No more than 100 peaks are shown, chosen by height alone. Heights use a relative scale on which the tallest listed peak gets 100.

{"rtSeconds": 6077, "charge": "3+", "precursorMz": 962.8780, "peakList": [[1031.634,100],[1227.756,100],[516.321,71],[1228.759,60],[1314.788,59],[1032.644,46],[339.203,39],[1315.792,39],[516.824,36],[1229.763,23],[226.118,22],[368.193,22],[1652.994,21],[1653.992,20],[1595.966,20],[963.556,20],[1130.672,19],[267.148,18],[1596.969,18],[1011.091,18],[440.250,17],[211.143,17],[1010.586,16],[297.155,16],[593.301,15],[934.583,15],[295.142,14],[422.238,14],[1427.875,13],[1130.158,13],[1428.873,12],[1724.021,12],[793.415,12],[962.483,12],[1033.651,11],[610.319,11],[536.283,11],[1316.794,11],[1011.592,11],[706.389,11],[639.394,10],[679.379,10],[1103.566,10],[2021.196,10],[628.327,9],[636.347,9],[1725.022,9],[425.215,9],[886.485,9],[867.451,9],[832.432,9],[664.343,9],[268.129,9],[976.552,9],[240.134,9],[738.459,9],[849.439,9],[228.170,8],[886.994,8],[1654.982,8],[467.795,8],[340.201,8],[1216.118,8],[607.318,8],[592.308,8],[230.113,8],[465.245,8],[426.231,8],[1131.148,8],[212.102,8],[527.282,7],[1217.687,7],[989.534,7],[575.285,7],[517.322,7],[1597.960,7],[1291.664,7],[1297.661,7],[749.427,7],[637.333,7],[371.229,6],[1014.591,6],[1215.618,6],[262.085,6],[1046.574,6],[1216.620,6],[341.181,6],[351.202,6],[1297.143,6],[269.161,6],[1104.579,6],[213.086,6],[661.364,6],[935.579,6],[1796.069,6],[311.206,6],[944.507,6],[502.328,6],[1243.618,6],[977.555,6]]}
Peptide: TSPLQTPAAPGAAAGPALSPVPPVVHLTLR
Match confidence: 99%
Modifications: none
Molecular formula: C131H216N36O37
Theoretical neutral mass: 2885.6127 Da
Bond coverage: 13 of 29
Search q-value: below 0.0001
Neutral mass: 2885.612 Da
Order not shown by the fragments: T1-Q5, P7-A9, P10-A13, P16-A17, P20-V21, P23-V24, H26-R30
What each peak is: internal PL at 211.143; internal QT-H2O at 212.102; internal APG at 226.118; internal QT at 230.113; internal PAA at 240.134; b3-H2O at 268.129; internal AAPG at 297.155; internal PLQ at 339.203; internal TPAA at 341.181; internal PGAAA at 368.193; internal PGAAAG at 425.215; internal SPLQ at 426.231; internal PLQT at 440.250; internal PAAPGA at 465.245; y8^2 at 467.795; y9^2 at 516.321; y9^2 isotope at 516.824; y9^2 2nd isotope at 517.322; b5 at 527.282; b6-H2O at 610.319; b6 at 628.327; y5 at 639.394; y6 at 738.459; b9-H2O at 849.439; b9 at 867.451; y8 at 934.583; y8 isotope at 935.579; y21^2 at 1010.586; y21^2 isotope at 1011.091; y21^2 2nd isotope at 1011.592; y9 at 1031.634; y9 isotope at 1032.644; y9 2nd isotope at 1033.651; y24^2 at 1130.158; y11 at 1227.756; y11 isotope at 1228.759; y11 2nd isotope at 1229.763; b15 at 1291.664; y12 at 1314.788; y12 isotope at 1315.792; y12 2nd isotope at 1316.794; y13 at 1427.875; y13 isotope at 1428.873; y15 at 1595.966; y15 isotope at 1596.969; y15 2nd isotope at 1597.960; y16 at 1652.994; y16 isotope at 1653.992; y16 2nd isotope at 1654.982; y17 at 1724.021; y17 isotope at 1725.022

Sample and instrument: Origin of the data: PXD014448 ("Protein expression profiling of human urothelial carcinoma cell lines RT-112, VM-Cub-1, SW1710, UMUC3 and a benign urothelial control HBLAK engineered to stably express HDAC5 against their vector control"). The sample derives from Homo sapiens. Conditions of this sample: strain: SW1710; material: cultured cells; genotype: HDAC5 overexpression (lentiviral); health: urothelial carcinoma; medium: DMEM GlutaMAX with 10% fetal calf serum. For digestion, trypsin was used. Fragmentation: HCD; instrument: Q Exactive.